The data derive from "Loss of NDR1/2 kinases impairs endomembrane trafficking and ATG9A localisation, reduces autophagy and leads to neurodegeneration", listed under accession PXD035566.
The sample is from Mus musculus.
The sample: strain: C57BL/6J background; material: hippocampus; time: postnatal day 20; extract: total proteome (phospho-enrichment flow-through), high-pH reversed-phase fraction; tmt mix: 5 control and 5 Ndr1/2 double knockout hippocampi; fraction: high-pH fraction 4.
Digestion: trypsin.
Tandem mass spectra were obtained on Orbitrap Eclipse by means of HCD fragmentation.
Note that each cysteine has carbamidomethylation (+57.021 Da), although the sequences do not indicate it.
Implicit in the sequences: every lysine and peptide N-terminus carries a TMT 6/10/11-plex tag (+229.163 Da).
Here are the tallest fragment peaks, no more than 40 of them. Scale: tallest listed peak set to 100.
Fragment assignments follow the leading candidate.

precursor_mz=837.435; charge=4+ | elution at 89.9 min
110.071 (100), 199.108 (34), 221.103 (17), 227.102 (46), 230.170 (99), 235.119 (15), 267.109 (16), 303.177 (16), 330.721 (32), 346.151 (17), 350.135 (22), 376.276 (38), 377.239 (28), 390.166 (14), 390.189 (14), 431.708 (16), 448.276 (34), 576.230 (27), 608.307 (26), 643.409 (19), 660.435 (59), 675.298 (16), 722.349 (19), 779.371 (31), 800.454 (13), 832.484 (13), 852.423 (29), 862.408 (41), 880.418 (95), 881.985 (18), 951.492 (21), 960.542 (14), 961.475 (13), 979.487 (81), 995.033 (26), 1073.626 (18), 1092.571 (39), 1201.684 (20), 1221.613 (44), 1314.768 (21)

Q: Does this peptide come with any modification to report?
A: The answer is no.

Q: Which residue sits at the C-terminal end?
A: Lysine, symbol K.

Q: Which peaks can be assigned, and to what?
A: {"376.276": "y1+ +K", "660.435": "y3+ +QR", "330.721": "y3++", "832.484": "y5+ +GD", "960.542": "y6+ +Q", "1073.626": "y7+ +L", "1201.684": "y8+ +Q", "1314.768": "y9+ +I", "800.454": "y12++ +GEV", "881.985": "y13++ +Y", "995.033": "y15++ +PE", "377.239": "b1+ +F", "448.276": "b2+ +A", "608.307": "b3+ +C", "722.349": "b4+ +N", "779.371": "b5+ +G", "880.418": "b6+ +T", "979.487": "b7+ +V", "1092.571": "b8+ +I", "1221.613": "b9+ +E", "643.409": "y3-NH3+", "862.408": "b6-H2O+", "961.475": "b7-H2O+", "852.423": "a6+", "951.492": "a7+", "199.108": "internal-PE-CO", "227.102": "internal-PE", "235.119": "internal-HP", "267.109": "internal-EH", "350.135": "internal-EYG", "390.166": "internal-PEY", "576.230": "internal-PEYGE", "675.298": "internal-PEYGEV", "110.071": "imm. H", "230.170": "intact tag"}

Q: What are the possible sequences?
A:
- FACNGTVIEHPEYGEVIQLQGDQRK: high, 99%

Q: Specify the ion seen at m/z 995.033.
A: m/z 995.033 represents y15++, namely the last 15 residues (PEYGEVIQLQGDQRK), charge 2+.

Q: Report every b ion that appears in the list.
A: b1, b2, b3, b4, b5, b6, b7, b8 and b9.